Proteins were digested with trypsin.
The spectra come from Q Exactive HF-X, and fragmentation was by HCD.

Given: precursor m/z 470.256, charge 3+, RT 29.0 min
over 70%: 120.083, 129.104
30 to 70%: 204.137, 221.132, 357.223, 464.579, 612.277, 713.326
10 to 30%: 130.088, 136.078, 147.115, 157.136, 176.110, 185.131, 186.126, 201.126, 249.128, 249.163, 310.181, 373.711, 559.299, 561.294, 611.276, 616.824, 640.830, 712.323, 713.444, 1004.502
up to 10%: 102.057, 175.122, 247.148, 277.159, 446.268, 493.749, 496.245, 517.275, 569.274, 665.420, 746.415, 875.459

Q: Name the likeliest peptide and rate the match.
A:
  KYIEEGKDLEGK 99%

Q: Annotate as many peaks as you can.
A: 102.06 imm. E, 129.10 y1-H2O+, 130.09 y1-NH3+, 136.08 imm. Y, 147.12 y1+, 186.13 y2-H2O+, 204.14 y2+, 373.71 y7++, 446.27 y4+, 464.58 precursor-NH3+++, 493.75 y9-H2O++, 517.28 b4-NH3+, 559.30 y10++, 561.29 y5+, 640.83 y11++, 746.42 y7+, 875.46 y8+, 1004.50 y9+

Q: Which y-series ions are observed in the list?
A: y1, y2, y4, y5, y7, y8, y9, y10 and y11.